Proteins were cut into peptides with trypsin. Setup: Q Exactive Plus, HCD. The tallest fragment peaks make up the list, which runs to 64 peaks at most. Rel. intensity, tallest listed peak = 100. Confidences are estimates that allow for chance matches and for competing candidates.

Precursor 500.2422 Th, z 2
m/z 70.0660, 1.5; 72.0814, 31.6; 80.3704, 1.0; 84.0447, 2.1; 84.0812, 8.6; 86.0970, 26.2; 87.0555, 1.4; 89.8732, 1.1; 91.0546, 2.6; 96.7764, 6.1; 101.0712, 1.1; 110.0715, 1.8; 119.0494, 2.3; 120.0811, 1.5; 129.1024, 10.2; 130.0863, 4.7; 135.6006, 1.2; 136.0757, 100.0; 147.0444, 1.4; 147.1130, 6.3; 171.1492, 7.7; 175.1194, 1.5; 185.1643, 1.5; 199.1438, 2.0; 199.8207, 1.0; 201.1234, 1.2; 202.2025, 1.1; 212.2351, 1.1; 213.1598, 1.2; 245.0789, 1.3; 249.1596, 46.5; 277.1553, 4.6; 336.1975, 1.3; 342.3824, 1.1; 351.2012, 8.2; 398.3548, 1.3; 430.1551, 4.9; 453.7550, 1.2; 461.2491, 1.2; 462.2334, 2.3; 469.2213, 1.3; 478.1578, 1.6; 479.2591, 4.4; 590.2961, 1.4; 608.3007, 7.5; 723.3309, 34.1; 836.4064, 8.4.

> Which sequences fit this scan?
1) YLDEQGFK [secure]

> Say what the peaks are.
147.1130 [y_1], 351.2012 [y_3], 479.2591 [y_4], 608.3007 [y_5], 723.3309 [y_6], 836.4064 [y_7], 277.1553 [b_2], 129.1024 [y_1-18], 130.0863 [y_1-17], 461.2491 [y_4-18], 462.2334 [y_4-17], 590.2961 [y_5-18], 249.1596 [a_2], 430.1551 [DEQG internal], 84.0447 [imm E-18], 84.0812 [imm K-17], 86.0970 [imm L/I], 101.0712 [imm Q], 120.0811 [imm F], 136.0757 [imm Y]

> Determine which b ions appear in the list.
b2.

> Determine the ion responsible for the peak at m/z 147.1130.
It is y_1 at m/z 147.1130: the last residue (K), charge 1+.